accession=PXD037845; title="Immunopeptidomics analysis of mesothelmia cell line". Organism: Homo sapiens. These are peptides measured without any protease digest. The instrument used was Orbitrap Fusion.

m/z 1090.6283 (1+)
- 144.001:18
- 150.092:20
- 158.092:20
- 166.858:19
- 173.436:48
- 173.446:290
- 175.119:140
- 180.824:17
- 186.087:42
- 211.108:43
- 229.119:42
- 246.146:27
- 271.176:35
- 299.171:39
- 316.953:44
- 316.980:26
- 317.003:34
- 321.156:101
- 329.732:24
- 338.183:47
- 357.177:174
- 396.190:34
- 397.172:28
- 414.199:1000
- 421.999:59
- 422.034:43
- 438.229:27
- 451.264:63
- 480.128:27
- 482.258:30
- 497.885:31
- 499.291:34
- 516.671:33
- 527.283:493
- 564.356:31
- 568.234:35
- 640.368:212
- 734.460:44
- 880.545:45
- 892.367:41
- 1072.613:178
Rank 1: ELNGIIIRY
Estimated confidence: confident
Calculated mass: 1089.6182 Da
Mass error: +2.5 ppm
Matched intensity: 63%
Bonds covered: 5 of 8
Organism: Homo sapiens
Observed mass: 1089.621 Da
Stretches of unproven order: E1-N3, R8-Y9
Annotated peaks:
338.18: y2
357.18: b3
396.19: b4-H2O
397.17: b4-NH3
414.20: b4
451.26: y3
499.29: a5
527.28: b5
564.36: y4
640.37: b6
734.46: y6
1072.61: precursor-H2O